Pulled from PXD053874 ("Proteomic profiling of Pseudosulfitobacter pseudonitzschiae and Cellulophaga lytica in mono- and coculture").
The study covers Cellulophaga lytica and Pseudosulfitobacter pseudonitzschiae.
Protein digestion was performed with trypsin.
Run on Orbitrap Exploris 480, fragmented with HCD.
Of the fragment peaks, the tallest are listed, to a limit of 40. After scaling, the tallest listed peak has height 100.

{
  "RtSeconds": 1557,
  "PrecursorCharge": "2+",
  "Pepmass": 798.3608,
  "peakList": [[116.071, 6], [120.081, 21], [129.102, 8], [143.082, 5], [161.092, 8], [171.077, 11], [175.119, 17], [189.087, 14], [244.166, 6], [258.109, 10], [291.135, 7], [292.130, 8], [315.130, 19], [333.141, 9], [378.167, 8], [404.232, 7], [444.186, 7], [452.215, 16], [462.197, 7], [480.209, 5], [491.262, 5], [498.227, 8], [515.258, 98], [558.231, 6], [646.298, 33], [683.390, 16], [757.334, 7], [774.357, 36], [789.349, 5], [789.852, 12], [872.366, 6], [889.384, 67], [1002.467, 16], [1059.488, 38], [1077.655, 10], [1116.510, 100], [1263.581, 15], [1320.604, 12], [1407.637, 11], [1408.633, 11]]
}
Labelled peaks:
175.119  y1 +R
515.258  y4 +PNE
646.298  y5 +M
774.357  y6 +Q
889.384  y7 +D
1002.467  y8 +I
1059.488  y9 +G
1116.510  y10 +G
1263.581  y11 +F
1320.604  y12 +G
1407.637  y13 +S
189.087  b2 +ST
333.141  b4 +SG
480.209  b5 +F
498.227  y4-NH3
757.334  y6-NH3
171.077  b2-H2O
258.109  b3-H2O
315.130  b4-H2O
462.197  b5-H2O
161.092  a2
452.215  a5
789.349  prec-H2O 2+
789.852  prec-NH3 2+
292.130  internal SGF
120.081  imm. F
1408.633  y13 isotope
Proposed sequence: STSGFGGIDQMPNER
Estimated confidence: secure
Modifications: none
Chemical formula: C65H102N20O25S
Theoretical neutral mass: 1594.7046 Da
Error: +1.6 ppm
Explained intensity: 86%
Protein match: Gliding motility protein SprA N-terminal domain-containing protein (Celly_1877, F0RCK3)
Protein positions: 1545-1559
Taxon: Cellulophaga lytica
Measured neutral mass: 1594.707 Da
Residues the ladder does not order: S1-T2, P12-E14